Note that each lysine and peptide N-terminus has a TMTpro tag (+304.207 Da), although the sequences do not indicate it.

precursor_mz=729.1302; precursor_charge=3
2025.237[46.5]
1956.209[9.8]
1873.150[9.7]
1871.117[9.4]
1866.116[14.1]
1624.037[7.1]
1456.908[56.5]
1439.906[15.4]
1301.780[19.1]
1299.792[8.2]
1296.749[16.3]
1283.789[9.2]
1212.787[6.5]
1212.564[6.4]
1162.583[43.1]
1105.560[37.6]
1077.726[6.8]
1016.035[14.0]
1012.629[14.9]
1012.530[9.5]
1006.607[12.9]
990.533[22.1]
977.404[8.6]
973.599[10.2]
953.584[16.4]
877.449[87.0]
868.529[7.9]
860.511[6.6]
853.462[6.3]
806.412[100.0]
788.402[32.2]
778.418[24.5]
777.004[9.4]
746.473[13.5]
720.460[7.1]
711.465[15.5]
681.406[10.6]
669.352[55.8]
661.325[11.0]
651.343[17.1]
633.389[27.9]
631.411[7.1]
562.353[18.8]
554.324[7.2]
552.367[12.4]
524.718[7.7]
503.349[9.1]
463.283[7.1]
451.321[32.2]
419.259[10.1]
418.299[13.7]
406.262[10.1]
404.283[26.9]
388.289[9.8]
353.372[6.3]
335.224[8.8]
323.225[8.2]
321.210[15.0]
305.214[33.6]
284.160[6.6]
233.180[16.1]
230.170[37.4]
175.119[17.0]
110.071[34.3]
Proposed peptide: TGVAIGGIVKETK
How sure: 99%
Mods: only the fixed ones; Mass error: +1.1 ppm; Share of listed intensity explained: 19%; Bonds covered: 10 of 12; Protein's organism: Mus musculus; Order not fixed by the main ion series: V9-K10
Labelled peaks: 305.214 tag ion, 451.321 y1, 633.389 b4, 562.353 b3, 1439.906 y8, 746.473 b5, 552.367 y2, 681.406 y3, 973.599 b8, 406.262 b1, 777.004 y9^2, 1624.037 y10, 463.283 b2, 720.460 y8^2, 860.511 b7, 1212.787 y5

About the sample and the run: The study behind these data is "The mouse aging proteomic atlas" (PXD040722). This sample is of Mus musculus origin. Experimental condition: strain: C57BL/6J; genotype: wild type; mixed in run: ages 6, 15, 24 and 30 months. The digest was prepared with trypsin. Measurements were performed with Orbitrap Fusion Lumos as the instrument.